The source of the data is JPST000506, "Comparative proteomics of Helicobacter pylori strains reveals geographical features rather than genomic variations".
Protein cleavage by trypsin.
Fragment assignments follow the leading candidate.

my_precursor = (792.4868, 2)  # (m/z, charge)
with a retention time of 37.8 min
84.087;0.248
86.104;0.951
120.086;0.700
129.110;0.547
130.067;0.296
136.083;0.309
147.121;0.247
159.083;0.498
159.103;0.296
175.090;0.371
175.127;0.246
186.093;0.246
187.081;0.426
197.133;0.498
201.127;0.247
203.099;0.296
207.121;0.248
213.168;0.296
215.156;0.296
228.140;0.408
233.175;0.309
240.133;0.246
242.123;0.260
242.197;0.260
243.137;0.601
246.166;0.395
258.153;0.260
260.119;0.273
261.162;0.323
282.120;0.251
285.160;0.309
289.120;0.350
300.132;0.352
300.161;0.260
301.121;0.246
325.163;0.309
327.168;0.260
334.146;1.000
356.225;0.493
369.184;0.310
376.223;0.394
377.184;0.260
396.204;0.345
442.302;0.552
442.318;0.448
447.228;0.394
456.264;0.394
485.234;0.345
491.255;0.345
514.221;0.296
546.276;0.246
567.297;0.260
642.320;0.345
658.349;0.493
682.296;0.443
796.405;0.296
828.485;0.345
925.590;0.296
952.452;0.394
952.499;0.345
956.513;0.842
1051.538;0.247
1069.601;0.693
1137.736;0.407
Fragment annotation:
m/z 442.302: y4
m/z 925.590: y8
m/z 1137.736: y10 +VL
m/z 334.146: b3 +DAF
m/z 447.228: b4 +L
m/z 546.276: b5 +V
Putative peptide: DAFLVLEILKPVVK
Est. probability: 0.90
Calculated mass: 1582.9698 Da
Precursor error: -6.8 ppm
Matched intensity: 12%
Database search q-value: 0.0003
Order taken from the database: D1-F3, E7-K10, P11-K14